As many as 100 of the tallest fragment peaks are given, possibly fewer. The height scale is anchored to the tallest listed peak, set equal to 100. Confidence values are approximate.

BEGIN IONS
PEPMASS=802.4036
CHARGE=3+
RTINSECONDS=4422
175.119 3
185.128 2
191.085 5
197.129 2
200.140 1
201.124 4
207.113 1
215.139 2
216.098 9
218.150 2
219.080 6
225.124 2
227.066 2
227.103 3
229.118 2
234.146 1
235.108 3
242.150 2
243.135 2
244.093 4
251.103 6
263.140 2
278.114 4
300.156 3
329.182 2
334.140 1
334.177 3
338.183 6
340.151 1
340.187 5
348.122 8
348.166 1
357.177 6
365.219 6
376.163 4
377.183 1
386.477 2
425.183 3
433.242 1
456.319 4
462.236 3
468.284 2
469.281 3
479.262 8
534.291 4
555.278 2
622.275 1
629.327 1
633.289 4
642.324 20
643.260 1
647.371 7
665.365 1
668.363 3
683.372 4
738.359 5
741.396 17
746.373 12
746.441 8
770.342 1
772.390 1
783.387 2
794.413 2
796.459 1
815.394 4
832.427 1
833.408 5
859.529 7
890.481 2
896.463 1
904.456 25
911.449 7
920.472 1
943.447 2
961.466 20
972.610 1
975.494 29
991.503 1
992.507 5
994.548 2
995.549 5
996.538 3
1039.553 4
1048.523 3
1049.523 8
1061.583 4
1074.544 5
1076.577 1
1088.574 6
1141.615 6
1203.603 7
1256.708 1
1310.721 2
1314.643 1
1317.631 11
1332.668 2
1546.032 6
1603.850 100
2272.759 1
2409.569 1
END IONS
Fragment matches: y2 +AK (218.15); y3 +F (365.22); y4 +N (479.26); y5 +Y (642.32); y6 +V (741.40); y7 +Y (904.46); y8 +A (975.49); y9 +I (1088.57); y10 +D (1203.60); b5 (633.29); b6 +L (746.37); b7 +S (833.41); b8 +Q (961.47); b9 +L (1074.54); b11 +QD (1317.63); y2-H2O (200.14); y2-NH3 (201.12); y4-NH3 (462.24); y11-NH3 (1314.64); y17-NH3^2+ (991.50); b7-H2O (815.39); b8-H2O (943.45); a2 (251.10); int DIA (300.16); int LSQ (329.18); int AYV (334.18); int PEL (340.19); int LQD (357.18); int VYN (377.18); int YNF (425.18); int KPEL (468.28); int PELSQ (555.28); int PELSQL (668.36)
Candidate: DYKPELSQLQDIAYVYNFAK
P(correct): 99%
Close rivals: nothing close
Modified residues: none
Monoisotopic mass: 2404.1951 Da
Precursor mass error: -2.5 ppm
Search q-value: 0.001
Stretches of unproven order: D1-E5, A19-K20

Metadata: Conditions of this sample: organism: Treponema phagedenis; material: cell pellet. Protein digestion was performed with trypsin. Which instrument? Q Exactive.